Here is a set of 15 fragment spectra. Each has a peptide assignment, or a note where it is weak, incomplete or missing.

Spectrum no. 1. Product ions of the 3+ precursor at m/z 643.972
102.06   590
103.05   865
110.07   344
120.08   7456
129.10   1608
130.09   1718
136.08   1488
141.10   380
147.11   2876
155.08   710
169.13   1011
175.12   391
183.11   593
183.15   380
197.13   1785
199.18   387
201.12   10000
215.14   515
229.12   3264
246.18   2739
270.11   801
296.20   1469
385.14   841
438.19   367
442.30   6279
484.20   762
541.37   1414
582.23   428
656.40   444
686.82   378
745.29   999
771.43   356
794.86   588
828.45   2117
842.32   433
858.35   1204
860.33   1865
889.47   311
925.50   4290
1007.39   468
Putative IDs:
* DLLSEYDFPGDDVPVVK with a sodium ion in place of a proton (+21.982 Da); the site is not settled: highly likely, 90%
Marked peaks: immonium E 102.06 | immonium F 120.08 | y1-H2O 129.10 | y1-NH3 130.09 | immonium Y 136.08 | y1 147.11 | PG internal 155.08 | VP-CO internal 169.13 | VP internal 197.13 | a2 201.12 | b2 229.12 | y2 246.18 | PGD internal 270.11 | VPV internal 296.20 | PGDD internal 385.14 | y4 442.30 | PGDDV internal 484.20 | y5 541.37 | y6 656.40 | y12 2+ 686.82 | y7 771.43 | y14 2+ 794.86 | y8 828.45 | b7 858.35 | y9 925.50

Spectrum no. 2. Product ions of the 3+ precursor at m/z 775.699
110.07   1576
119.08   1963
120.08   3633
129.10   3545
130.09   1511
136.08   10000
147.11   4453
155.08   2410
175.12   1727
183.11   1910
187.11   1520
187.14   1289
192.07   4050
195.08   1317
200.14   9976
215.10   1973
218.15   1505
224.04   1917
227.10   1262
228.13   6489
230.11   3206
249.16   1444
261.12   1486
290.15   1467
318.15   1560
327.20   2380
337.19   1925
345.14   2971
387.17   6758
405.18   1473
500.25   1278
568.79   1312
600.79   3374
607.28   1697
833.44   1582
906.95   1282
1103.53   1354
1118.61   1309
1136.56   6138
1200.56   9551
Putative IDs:
* VDSAAYPGYSIPPYYDSM[+15.9949]IAK isolated at M+1: highly likely, 85%
Marked peaks: y1-H2O 129.10 | y1-NH3 130.09 | immonium Y 136.08 | y1 147.11 | a2 187.11 | y2-H2O 200.14 | b2 215.10 | y2 218.15 | SAA internal 230.11 | YPG internal 318.15 | DSAA internal 345.14 | PGYS internal 405.18 | y10-CH4SO 2+ 568.79 | y10 2+ 600.79 | b6 607.28 | y9 1103.53 | y10-CH4SO 1136.56 | y10 1200.56

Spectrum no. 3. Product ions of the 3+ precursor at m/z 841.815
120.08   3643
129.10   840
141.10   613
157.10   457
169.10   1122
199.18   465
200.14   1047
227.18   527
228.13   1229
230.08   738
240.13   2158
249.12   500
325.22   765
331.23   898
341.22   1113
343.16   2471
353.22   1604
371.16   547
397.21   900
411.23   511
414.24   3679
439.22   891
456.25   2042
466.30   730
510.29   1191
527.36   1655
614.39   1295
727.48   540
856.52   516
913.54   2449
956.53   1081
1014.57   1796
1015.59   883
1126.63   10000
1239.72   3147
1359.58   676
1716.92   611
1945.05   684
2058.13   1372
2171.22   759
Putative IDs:
* PAALIILDGFGLRNETVGNAVALAK: highly likely, 90%
Marked peaks: immonium F 120.08 | y1-H2O 129.10 | a2 141.10 | b2 169.10 | y2-H2O 200.14 | b3 240.13 | a4 325.22 | y3 331.23 | b4 353.22 | b5 466.30 | y17 1716.92 | y19 1945.05 | y20 2058.13 | y21 2171.22

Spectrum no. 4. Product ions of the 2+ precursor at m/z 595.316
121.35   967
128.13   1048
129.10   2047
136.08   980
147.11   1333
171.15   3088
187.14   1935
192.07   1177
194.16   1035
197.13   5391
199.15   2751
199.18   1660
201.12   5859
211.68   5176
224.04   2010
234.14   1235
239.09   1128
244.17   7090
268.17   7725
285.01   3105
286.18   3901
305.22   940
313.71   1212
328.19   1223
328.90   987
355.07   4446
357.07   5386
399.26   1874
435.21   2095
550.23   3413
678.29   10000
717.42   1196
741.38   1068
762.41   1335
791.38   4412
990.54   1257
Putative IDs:
* ITALIGAN[+0.9840]GC[+71.0371]GK: highly likely, 90%
Marked peaks: y1-H2O 129.10 | y1 147.11 | a2 187.14 | b2-H2O 197.13 | b3-H2O 268.17 | b3 286.18 | b4 399.26 | y4 435.21 | y5 550.23 | y7 678.29 | y8 791.38

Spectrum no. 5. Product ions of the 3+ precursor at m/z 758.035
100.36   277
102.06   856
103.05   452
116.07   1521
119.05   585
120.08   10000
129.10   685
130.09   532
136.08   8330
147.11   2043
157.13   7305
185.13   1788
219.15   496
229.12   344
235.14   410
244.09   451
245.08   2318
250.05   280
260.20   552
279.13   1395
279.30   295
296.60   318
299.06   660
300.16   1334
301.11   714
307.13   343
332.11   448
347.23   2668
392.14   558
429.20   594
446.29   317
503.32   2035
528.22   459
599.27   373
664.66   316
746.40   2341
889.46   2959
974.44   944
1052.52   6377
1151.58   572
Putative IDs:
* AIDESTIDEFVYE[+14.0157]NEGVSLK: highly likely, 90%
Marked peaks: immonium E 102.06 | immonium F 120.08 | y1-H2O 129.10 | y1-NH3 130.09 | immonium Y 136.08 | y1 147.11 | a2 157.13 | b2 185.13 | NE internal 244.09 | DE internal 245.08 | y2 260.20 | YE[+14.0157]-CO internal 279.13 | b3 300.16 | NEG internal 301.11 | YE[+14.0157] internal 307.13 | DES internal 332.11 | y3 347.23 | DEF internal 392.14 | b4 429.20 | y4 446.29 | y5 503.32 | b6-H2O 599.27 | y7 746.40 | y8 889.46 | b9 974.44 | y9 1052.52 | y10 1151.58

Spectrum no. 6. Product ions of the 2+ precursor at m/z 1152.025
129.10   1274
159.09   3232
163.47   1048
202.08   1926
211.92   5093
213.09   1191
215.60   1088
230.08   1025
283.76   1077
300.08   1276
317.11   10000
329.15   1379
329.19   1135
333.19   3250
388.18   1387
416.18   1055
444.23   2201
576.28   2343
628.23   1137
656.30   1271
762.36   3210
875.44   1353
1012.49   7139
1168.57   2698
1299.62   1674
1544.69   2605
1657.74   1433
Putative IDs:
* SNDVNDLNMMGVHIWDQWK isolated at M+1: almost certain, 99%
Marked peaks: y1-H2O 129.10 | immonium W 159.09 | b2 202.08 | ND internal 230.08 | b3-NH3 300.08 | b3 317.11 | NDV internal 329.15 | y2 333.19 | a4 388.18 | b4 416.18 | y3-NH3 444.23 | y4 576.28 | b6-NH3 628.23 | y5 762.36 | y6 875.44 | y7 1012.49 | y9 1168.57 | y10 1299.62 | y12 1544.69

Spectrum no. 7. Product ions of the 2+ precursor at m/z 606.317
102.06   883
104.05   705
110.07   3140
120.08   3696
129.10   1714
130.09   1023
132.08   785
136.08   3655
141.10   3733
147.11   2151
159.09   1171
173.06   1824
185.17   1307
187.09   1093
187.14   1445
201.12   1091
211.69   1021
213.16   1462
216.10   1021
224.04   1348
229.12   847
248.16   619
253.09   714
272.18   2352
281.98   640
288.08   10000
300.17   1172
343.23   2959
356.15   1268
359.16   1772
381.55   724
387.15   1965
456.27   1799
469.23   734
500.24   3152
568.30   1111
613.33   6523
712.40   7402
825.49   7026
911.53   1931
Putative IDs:
* DGDVLVLEN[-17.0265]VR: more likely than not, 70%
Marked peaks: immonium E 102.06 | b2 173.06 | VL-CO internal 185.17 | VL internal 213.16 | b3 288.08 | a4 359.16 | b4 387.15 | b5 500.24 | y5 613.33 | b7 712.40 | y7 825.49

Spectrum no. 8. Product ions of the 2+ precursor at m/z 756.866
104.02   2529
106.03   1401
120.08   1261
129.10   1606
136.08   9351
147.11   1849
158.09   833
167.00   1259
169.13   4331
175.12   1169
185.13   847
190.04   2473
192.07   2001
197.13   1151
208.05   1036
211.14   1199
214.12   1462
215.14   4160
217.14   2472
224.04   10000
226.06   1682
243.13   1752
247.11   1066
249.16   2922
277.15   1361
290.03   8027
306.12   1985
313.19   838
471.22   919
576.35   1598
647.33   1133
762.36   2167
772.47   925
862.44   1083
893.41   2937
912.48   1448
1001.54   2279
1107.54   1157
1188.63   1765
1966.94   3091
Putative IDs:
* EIYTLMN[+0.9840]ELTER: almost certain, 99%
Marked peaks: immonium Y 136.08 | y1-NH3 158.09 | y1 175.12 | a2 215.14 | b2 243.13 | y5 647.33 | y6 762.36 | y7 893.41 | y9 1107.54

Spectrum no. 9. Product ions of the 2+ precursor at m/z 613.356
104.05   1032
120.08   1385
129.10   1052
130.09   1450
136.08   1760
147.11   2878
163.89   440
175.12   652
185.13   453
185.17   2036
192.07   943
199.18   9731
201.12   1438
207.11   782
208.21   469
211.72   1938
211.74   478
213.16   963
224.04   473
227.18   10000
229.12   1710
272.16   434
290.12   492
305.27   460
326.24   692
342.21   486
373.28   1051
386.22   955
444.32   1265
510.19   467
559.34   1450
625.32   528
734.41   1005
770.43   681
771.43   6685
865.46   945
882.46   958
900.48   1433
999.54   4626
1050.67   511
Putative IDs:
* ILVEPDN[+0.9840]ALLK: almost certain, 99%
Marked peaks: y1-H2O 129.10 | y1-NH3 130.09 | y1 147.11 | AL internal 185.13 | LV-CO internal 185.17 | a2 199.18 | VE-CO internal 201.12 | LV internal 213.16 | b2 227.18 | VE internal 229.12 | b3 326.24 | LVE internal 342.21 | y3 373.28 | y7 2+ 386.22 | y4 444.32 | PDN[+0.9840]ALL internal 625.32 | y7 771.43 | y8-H2O 882.46 | y8 900.48 | y9 999.54

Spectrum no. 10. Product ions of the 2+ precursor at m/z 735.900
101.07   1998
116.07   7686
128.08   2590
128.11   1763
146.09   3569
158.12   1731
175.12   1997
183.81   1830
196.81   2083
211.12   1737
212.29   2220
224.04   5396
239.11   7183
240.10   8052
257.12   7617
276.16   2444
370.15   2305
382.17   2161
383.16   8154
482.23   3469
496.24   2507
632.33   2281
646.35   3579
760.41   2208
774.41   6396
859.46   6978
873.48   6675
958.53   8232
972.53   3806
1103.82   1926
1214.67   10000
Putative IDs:
* QQE[+14.0157]IVVQGAVETR: highly likely, 85%
Marked peaks: a1 101.07 | y1 175.12 | b2-H2O 239.11 | b2-NH3 240.10 | b2 257.12 | y2 276.16 | b3-H2O 382.17 | b3-NH3 383.16 | b4-NH3 496.24 | y6 632.33 | y8 859.46 | y9 958.53 | y11 1214.67

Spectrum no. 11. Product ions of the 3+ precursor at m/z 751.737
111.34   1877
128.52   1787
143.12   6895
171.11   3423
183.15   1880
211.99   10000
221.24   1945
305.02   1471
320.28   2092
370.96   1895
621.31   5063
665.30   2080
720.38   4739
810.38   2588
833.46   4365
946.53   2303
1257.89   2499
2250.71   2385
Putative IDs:
* AVADNPNQPLSSLLLVTE[+14.0157]TEK: less likely, 20%
* AVADNPNQPLSSLLLVTETE[+14.0157]K: less likely, 20%
The site of the modification is ambiguous.
Marked peaks, assuming the first: a2 143.12 | b2 171.11 | y5 621.31 | b7-NH3 665.30 | y6 720.38 | b8 810.38 | y7 833.46 | y8 946.53

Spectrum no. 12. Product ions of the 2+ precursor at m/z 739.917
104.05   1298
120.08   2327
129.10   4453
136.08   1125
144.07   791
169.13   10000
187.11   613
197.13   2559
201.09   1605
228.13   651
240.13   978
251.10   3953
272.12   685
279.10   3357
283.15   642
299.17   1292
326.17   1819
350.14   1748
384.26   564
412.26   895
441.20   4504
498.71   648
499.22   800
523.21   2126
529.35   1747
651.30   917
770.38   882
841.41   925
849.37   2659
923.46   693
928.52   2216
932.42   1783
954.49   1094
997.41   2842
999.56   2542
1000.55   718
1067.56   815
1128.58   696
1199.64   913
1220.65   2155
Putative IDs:
* LANLLIAPYFTDK: highly likely, 85%
Marked peaks: immonium F 120.08 | y1-H2O 129.10 | immonium Y 136.08 | b3 299.17 | a4 384.26 | b4 412.26 | y6 770.38 | y7 841.41 | y8 954.49 | y9 1067.56

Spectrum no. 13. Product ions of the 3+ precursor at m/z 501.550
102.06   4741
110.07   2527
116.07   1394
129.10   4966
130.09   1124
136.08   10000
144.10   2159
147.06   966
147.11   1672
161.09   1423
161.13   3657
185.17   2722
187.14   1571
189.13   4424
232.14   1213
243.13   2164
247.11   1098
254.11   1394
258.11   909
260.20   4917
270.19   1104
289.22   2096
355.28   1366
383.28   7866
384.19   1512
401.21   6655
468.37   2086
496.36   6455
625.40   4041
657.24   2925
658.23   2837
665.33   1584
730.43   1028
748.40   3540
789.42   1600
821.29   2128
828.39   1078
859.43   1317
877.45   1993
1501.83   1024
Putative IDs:
* QYMHDYYTPDR[+14.0157]: about even, 40%
Marked peaks: immonium H 110.07 | immonium Y 136.08 | y1 189.13 | y3-NH3 384.19 | y3 401.21 | b5-H2O 657.24 | b5-NH3 658.23 | y5 665.33 | b6-NH3 821.29 | y6 828.39

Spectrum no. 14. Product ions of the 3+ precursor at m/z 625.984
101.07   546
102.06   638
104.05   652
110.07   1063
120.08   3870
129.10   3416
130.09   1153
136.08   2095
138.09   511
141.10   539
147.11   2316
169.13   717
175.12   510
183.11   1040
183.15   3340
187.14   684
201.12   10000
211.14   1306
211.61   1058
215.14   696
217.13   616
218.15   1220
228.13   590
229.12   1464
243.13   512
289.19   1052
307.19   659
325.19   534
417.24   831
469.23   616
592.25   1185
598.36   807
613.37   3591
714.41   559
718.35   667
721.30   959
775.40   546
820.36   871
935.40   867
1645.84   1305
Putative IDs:
* DLPLEEVDINTPVQAAK plus an aluminium ion in place of three protons (+23.958 Da), site not determined: highly likely, 90%
Marked peaks: immonium Q 101.07 | immonium E 102.06 | y1-H2O 129.10 | y1-NH3 130.09 | y1 147.11 | LP-CO internal 183.15 | a2 201.12 | LP internal 211.14 | y2 218.15 | IN internal 228.13 | b2 229.12 | y3 289.19 | y6 2+ 307.19 | PVQ internal 325.19 | y4 417.24 | b5 592.25 | y6 613.37 | y7 714.41 | b6 721.30 | b7 820.36 | b8 935.40

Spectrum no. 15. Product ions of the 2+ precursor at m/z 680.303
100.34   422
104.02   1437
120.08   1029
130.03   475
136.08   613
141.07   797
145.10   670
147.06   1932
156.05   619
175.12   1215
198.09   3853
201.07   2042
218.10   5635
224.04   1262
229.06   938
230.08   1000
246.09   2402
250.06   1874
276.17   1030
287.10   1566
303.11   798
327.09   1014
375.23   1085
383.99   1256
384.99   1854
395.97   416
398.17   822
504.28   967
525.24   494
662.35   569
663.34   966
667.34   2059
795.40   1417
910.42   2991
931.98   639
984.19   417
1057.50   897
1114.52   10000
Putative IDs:
* AC[+71.0371]GFDQYEVTR: highly likely, 90%
Marked peaks: immonium F 120.08 | immonium Y 136.08 | y1 175.12 | a2 218.10 | b2 246.09 | y2 276.17 | b3 303.11 | y3 375.23 | y4 504.28 | y5 667.34 | y6 795.40 | y7 910.42 | y8 1057.50 | y9 1114.52

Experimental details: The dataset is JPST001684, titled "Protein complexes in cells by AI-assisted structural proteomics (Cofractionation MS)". The sample was sourced from Bacillus subtilis subsp. subtilis str. 168. B. subtilis 168 cells crosslinked in cell with DSSO or untreated, lysed, native size-exclusion co-fractionation, trypsin digestion, C18 cleanup; label-free LC-MS/MS on Q Exactive HF with Ultimate 3000, 90 min gradient; MaxQuant peak lists. Cleaved with trypsin.